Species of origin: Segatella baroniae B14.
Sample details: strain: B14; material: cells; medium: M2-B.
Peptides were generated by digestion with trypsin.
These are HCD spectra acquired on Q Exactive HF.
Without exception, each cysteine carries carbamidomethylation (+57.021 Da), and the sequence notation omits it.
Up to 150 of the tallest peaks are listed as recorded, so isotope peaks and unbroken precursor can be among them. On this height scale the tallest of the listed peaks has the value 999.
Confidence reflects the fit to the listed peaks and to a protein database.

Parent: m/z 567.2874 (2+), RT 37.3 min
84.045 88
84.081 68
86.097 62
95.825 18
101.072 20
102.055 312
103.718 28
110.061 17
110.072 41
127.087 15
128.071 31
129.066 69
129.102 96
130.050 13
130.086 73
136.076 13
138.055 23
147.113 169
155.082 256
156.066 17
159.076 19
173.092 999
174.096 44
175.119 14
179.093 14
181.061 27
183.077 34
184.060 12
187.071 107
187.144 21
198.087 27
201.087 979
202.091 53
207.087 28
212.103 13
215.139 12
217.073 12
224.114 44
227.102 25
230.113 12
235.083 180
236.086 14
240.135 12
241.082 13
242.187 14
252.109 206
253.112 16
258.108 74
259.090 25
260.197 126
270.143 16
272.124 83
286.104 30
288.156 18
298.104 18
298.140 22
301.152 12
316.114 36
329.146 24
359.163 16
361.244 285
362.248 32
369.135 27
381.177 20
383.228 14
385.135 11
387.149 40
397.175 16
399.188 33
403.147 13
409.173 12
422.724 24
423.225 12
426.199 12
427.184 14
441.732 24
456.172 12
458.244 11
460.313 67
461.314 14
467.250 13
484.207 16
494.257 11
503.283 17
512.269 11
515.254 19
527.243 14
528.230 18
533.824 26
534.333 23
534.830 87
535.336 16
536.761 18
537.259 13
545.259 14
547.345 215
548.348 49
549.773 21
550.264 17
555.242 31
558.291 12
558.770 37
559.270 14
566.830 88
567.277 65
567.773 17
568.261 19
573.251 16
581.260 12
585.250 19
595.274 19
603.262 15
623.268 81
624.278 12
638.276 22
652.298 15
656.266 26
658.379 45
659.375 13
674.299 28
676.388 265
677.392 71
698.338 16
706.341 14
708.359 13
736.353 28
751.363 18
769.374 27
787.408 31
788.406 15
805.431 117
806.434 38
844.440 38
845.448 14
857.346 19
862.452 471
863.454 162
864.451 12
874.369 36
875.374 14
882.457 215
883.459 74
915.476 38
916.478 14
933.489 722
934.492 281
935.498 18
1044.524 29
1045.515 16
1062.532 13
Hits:
1. AEAGEESVTLK: very strong, 99%
Molecular formula: C47H80N12O20
Cleavages seen: 10 of 10
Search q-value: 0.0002
Neutral mass: 1132.560 Da
Residues whose order the peaks leave open: none
Fragment assignments:
  147.113 y_1
  260.197 y_2
  361.244 y_3
  460.313 y_4
  547.345 y_5
  676.388 y_6
  805.431 y_7
  862.452 y_8
  933.489 y_9
  467.250 y_9^2
  1062.532 y_10
  201.087 b_2
  272.124 b_3
  329.146 b_4
  129.102 y_1-H2O
  130.086 y_1-NH3
  242.187 y_2-H2O
  658.379 y_6-H2O
  844.440 y_8-H2O
  422.724 y_8-H2O^2
  915.476 y_9-H2O
  458.244 y_9-H2O^2
  1044.524 y_10-H2O
  183.077 b_2-H2O
  173.092 a_2
  301.152 a_4
  558.770 prec-NH3^2
  101.072 int. AG-CO
  129.066 int. AG
  159.076 int. GE-CO
  187.071 int. GE
  187.144 int. TL-CO
  215.139 int. TL
  241.082 int. EE-H2O
  258.108 int. EAG
  259.090 int. EE
  270.143 int. SVT-H2O
  288.156 int. SVT
  298.104 int. GEE-H2O
  316.114 int. GEE
  387.149 int. EAGE
  403.147 int. GEES
  84.045 immonium E-H2O
  84.081 immonium K-NH3
  86.097 immonium L/I
  102.055 immonium E
  174.096 a_2 13C
  202.091 b_2 13C
  362.248 y_3 13C
  423.225 y_8-H2O^2 13C
  461.314 y_4 13C
  548.348 y_5 13C
  559.270 prec-NH3^2 13C
  677.392 y_6 13C
  806.434 y_7 13C
  845.448 y_8-H2O 13C
  863.454 y_8 13C
  864.451 y_8 13C2
  916.478 y_9-H2O 13C
  934.492 y_9 13C
  935.498 y_9 13C2